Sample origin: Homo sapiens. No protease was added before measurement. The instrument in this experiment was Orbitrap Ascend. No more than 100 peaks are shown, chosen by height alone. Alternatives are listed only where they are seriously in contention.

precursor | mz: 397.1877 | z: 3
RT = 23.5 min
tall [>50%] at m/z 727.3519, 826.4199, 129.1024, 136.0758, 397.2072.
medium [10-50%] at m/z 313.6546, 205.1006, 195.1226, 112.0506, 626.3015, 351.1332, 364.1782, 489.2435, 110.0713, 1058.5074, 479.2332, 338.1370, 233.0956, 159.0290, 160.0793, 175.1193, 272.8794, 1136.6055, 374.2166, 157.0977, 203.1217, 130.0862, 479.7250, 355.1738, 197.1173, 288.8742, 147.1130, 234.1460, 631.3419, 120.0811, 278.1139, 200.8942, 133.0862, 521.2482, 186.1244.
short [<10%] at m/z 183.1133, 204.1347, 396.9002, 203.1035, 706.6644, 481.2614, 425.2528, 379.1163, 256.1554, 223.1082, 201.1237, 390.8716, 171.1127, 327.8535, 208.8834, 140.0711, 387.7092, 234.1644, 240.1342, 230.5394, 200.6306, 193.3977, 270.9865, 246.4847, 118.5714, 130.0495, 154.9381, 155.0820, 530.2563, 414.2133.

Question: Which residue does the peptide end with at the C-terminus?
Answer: That is arginine (R).

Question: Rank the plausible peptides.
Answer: MTMVTHDQAR (99%)

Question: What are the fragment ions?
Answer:
- 727.3519: y6
- 826.4199: y7
- 313.6546: y5^2+
- 205.1006: a2
- 626.3015: y5
- 364.1782: y6^2+
- 489.2435: y4
- 110.0713: imm. H
- 1058.5074: y9
- 479.2332: y8^2+
- 233.0956: b2
- 175.1193: y1
- 374.2166: y3
- 355.1738: y6-18^2+
- 521.2482: y9-17^2+
- 183.1133: int. VT-18
- 201.1237: int. VT

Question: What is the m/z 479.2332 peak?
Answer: What appears at m/z 479.2332 is y8^2+, namely the last 8 residues (MVTHDQAR), charge 2+.